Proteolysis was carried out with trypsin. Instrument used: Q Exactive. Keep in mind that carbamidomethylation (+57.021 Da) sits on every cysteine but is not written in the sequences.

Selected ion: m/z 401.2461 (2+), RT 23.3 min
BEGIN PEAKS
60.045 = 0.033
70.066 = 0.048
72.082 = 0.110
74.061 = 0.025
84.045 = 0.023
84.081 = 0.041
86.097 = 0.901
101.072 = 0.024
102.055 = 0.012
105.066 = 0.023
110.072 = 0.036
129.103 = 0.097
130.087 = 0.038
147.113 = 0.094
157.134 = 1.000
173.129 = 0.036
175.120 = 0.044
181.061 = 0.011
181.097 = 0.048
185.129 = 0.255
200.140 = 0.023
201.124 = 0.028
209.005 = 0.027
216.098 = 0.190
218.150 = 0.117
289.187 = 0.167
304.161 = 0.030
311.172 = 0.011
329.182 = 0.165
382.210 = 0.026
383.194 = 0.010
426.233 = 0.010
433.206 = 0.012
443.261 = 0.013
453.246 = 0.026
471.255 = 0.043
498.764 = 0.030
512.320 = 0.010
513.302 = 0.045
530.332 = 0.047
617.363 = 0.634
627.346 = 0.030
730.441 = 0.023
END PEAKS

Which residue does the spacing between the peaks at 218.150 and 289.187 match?
Taking the difference yields 71.037, in agreement with alanine (A), residue mass 71.037.

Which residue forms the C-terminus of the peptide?
K, lysine.

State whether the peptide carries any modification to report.
No modification to report.

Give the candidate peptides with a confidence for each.
ALSQLAAK
Estimated probability: 0.99
Next best: none

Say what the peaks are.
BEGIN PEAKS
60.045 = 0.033 imm S
70.066 = 0.048 n/a
72.082 = 0.110 n/a
74.061 = 0.025 n/a
84.045 = 0.023 imm Q-NH3
84.081 = 0.041 imm K-NH3
86.097 = 0.901 imm L/I
101.072 = 0.024 imm Q
102.055 = 0.012 n/a
105.066 = 0.023 n/a
110.072 = 0.036 n/a
129.103 = 0.097 y1-H2O
130.087 = 0.038 y1-NH3
147.113 = 0.094 y1
157.134 = 1.000 a2
173.129 = 0.036 n/a
175.120 = 0.044 n/a
181.061 = 0.011 n/a
181.097 = 0.048 n/a
185.129 = 0.255 b2
200.140 = 0.023 y2-H2O
201.124 = 0.028 y2-NH3
209.005 = 0.027 n/a
216.098 = 0.190 SQ internal
218.150 = 0.117 y2
289.187 = 0.167 y3
304.161 = 0.030 n/a
311.172 = 0.011 LSQ-H2O internal
329.182 = 0.165 LSQ internal
382.210 = 0.026 b4-H2O
383.194 = 0.010 b4-NH3
426.233 = 0.010 n/a
433.206 = 0.012 n/a
443.261 = 0.013 n/a
453.246 = 0.026 n/a
471.255 = 0.043 n/a
498.764 = 0.030 n/a
512.320 = 0.010 n/a
513.302 = 0.045 b5
530.332 = 0.047 y5
617.363 = 0.634 y6
627.346 = 0.030 n/a
730.441 = 0.023 y7
END PEAKS

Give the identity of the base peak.
At m/z 157.134: a2, corresponding to the first 2 residues (AL), charge 1+, minus CO.

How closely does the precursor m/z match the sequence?
Using the theoretical m/z of 401.2451, one obtains an error of +2.5 ppm.

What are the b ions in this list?
b2 and b5.